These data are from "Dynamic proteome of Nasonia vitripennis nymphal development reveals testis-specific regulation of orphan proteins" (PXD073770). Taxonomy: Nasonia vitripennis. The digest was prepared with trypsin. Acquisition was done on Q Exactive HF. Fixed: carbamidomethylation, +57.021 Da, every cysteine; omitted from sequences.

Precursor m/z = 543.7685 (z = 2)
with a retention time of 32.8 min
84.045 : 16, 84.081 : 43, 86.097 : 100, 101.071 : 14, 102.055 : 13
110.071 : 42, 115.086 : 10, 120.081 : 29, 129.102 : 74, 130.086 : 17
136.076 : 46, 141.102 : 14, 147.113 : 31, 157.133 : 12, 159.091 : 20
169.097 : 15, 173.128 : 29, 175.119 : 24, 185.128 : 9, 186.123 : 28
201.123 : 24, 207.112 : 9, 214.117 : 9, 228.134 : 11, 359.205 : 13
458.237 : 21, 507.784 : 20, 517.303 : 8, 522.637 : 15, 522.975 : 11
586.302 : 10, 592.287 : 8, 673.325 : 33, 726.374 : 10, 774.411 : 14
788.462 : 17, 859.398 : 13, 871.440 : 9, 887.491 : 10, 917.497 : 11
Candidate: GAVWSQPEGR
Assignment confidence: 0.99
Elemental formula: C47H71N15O15; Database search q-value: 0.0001; From protein: Sulfatase-modifying factor enzyme-like domain-containing protein (A0A7M7G2P8); Position in protein: 232-241; Organism: Nasonia vitripennis; Precursor neutral mass: 1085.522 Da; Order not fixed by the main ion series: G1-V3, S5-Q6, P7-G9
Matched peaks: 175.12: y1; 458.24: y4; 673.33: y6; 859.40: y7; 228.13: b3; 101.07: a2; 84.05: E-18 immonium; 102.06: E immonium; 159.09: W immonium